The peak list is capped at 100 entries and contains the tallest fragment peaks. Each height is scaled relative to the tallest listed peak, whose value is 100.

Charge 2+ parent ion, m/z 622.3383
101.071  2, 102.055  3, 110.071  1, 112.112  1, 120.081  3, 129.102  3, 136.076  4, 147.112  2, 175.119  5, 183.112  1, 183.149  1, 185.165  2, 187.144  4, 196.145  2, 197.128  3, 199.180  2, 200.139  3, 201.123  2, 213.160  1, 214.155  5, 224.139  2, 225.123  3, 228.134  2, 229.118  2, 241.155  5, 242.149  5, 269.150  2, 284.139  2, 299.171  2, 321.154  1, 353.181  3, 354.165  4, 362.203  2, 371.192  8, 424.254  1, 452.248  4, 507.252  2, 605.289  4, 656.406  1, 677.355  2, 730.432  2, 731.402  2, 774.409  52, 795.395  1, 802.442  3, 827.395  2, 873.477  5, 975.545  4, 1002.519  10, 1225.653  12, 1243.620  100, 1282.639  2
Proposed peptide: QLEVPGLSSASR
Assignment confidence: 0.99
Chemical formula: C52H90N16O19 | Theoretical neutral mass: 1242.6568 Da | Precursor mass error: +4.2 ppm | Explained intensity: 38% | Bond coverage: 6 of 11 | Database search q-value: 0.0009
Peaks accounted for:
a1 101.07
imm E 102.06
y1 175.12
a2 214.16
b2-H2O 224.14
b2-NH3 225.12
b2 242.15
b3-H2O 353.18
b3-NH3 354.17
b3 371.19
b4-H2O 452.25
y5 507.25
y7 677.36
y8 774.41
y9 873.48
y10 1002.52

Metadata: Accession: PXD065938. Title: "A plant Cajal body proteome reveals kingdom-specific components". Organism: Nicotiana benthamiana. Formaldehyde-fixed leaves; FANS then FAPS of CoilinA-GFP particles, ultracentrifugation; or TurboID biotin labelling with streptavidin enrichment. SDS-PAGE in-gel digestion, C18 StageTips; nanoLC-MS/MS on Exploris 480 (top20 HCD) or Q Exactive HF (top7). Experimental condition: material: leaf nuclear fractions and isolated Cajal bodies; extract: fluorescence-activated sorted nuclei and particles, crosslink reversed; method: label-free, Orbitrap Exploris 480, top20 HCD; pooled peak list. The peptides come from proteins digested with trypsin. Fragment m/z values are singly charged equivalents where a charge could be assigned, and as recorded otherwise.